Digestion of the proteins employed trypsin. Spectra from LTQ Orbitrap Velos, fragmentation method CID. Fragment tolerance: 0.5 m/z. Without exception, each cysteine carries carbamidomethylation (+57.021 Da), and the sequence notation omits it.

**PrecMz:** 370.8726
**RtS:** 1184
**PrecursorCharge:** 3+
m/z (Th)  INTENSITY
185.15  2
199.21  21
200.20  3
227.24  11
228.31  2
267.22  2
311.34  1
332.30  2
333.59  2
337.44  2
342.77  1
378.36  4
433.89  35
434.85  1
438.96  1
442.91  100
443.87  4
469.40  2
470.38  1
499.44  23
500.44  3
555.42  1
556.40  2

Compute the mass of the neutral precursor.
The expression (m/z − 1.00728) × 3 evaluates to 1109.596 Da.

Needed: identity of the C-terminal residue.
R, that is, arginine.

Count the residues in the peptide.
Residues: 9.

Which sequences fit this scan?
LLEAQSHFR[Label:13C(6)15N(4)]
Estimated confidence: 0.99

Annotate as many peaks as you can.
y2 = 332.30, y4 = 556.40, y6²⁺ = 378.36, y7²⁺ = 442.91, y8²⁺ = 499.44, b2 = 227.24, b5 = 555.42, y7-H2O²⁺ = 433.89, a2 = 199.21

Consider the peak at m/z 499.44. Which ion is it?
What appears at m/z 499.44 is y8²⁺, namely the last 8 residues (LEAQSHFR), charge 2+.

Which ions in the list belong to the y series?
y2, y4, y6, y7 and y8.

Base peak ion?
m/z: 442.91 | Ion: y7²⁺ | Description: the last 7 residues (EAQSHFR), charge 2+

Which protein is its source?
Spectrin alpha chain, non-erythrocytic 1 (Sptan1, P16546), residues 2079 to 2087.